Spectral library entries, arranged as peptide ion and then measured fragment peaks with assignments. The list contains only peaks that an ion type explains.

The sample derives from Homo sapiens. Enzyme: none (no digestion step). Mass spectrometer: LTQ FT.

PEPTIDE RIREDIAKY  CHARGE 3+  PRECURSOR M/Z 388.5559
136.075	38	imm. Y
182.081	17	y1
200.139	3	int(AK)
310.176	2	y2
382.879	6	parent-NH3³⁺
392.227	10	b6²⁺
653.335	18	b5-NH3
670.363	100	b5
766.422	5	b6-NH3
826.487	14	a7
837.457	7	b7-NH3
854.482	29	b7
965.551	7	b8-NH3
982.576	47	b8
1163.651	12	parent
Conf.: 99%

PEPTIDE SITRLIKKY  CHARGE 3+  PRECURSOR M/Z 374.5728
136.075	23	imm. Y
173.128	100	a2
182.081	8	y1
201.123	6	b2
310.176	17	y2
484.323	12	int(ITRL)
921.585	75	y7
1016.656	6	y8-H2O
1034.671	13	y8
Conf.: 98%

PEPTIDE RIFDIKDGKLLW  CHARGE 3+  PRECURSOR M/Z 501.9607
205.097	12	y1
414.234	7	int(IKDG)
532.287	100	b4
645.374	17	b5
731.407	28	y6
859.501	25	y7
888.488	7	b7
972.585	52	y8
1073.612	12	b9
1168.679	11	b10-H2O
1186.692	17	b10
1271.782	6	a11
1299.777	42	b11
1503.875	100	parent
Conf.: 99%

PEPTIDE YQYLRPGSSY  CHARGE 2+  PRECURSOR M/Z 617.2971
136.075	26	imm. Y
275.102	3	b2-NH3
292.129	15	b2
455.193	4	b3
510.217	7	y5
666.319	7	y6
724.375	9	b5
779.404	11	y7
942.466	100	y8
1053.499	17	y9-NH3
1070.531	5	y9
Conf.: 99%

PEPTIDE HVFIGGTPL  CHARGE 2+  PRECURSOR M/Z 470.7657
110.071	7	imm. H
120.081	23	imm. F
132.102	7	y1
209.139	10	a2
229.154	100	y2
237.134	18	b2
366.191	10	b3-H2O
384.202	9	b3
611.328	12	b6
684.380	11	a7
694.365	21	b7-H2O
712.376	26	b7
Conf.: 98%